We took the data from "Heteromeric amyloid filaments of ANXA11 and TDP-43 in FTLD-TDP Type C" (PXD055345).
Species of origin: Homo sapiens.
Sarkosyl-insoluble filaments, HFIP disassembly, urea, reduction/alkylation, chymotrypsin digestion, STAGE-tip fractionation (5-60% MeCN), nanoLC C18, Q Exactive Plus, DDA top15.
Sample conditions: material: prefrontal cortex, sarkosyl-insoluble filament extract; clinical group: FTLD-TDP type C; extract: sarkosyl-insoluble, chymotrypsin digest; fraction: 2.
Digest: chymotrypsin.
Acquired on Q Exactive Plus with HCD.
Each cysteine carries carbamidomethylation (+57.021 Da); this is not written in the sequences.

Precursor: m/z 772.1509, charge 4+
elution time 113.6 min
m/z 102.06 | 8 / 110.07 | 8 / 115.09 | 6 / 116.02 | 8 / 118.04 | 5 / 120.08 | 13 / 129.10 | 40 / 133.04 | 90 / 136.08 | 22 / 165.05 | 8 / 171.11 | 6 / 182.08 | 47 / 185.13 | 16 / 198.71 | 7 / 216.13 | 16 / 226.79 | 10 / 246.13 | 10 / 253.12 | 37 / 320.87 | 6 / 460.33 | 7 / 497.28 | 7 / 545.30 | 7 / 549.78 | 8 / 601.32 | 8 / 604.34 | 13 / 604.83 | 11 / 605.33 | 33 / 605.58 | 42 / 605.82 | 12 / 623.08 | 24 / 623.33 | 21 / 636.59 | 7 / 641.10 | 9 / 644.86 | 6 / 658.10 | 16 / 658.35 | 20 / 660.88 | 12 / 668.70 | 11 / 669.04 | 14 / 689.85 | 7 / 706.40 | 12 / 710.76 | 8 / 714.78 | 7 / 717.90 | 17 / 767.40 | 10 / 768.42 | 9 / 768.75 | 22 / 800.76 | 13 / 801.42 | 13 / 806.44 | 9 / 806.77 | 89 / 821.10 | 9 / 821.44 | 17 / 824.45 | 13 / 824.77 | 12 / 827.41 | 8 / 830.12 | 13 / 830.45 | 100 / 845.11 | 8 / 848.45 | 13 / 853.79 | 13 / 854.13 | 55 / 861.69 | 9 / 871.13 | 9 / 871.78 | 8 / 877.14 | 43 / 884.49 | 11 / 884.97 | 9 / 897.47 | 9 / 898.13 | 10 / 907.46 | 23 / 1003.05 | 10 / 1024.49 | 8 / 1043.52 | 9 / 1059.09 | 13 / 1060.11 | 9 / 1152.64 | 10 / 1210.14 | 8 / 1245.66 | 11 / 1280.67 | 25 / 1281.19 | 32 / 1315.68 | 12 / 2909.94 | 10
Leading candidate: SKNSKPIHTTILNPHVHVIGEDAACIAY [0.99]
Elemental formula: C136H217N39O41S
Calculated mass: 3084.5815 Da
Precursor mass error: -2.3 ppm
Intensity explained: 47%
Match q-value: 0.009
Protein: Calcium/calmodulin-dependent protein kinase type II subunit gamma (CAMK2G, Q13555)
Observed mass: 3084.574 Da
Residues the ladder does not order: S1-K2, N3-K5, P6-T9, T10-I11, P14-V16, H17-V18, G20-E21
Interpreted peaks: y1 (182.08), y2 (253.12), b2 (216.13), b5 (545.30), b9²⁺ (497.28), b11²⁺ (604.34), b12²⁺ (660.88), b13²⁺ (717.90), b16²⁺ (884.49), b18³⁺ (668.70), b19²⁺ (1059.09), b19³⁺ (706.40), b21³⁺ (768.42), b22³⁺ (806.77), b23³⁺ (830.45), b24²⁺ (1280.67), b24³⁺ (854.13), b25³⁺ (907.46), immonium E (102.06), immonium H (110.07), immonium C(cam) (133.04), immonium Y (136.08), b18³⁺+i (669.04), b21³⁺+i (768.75)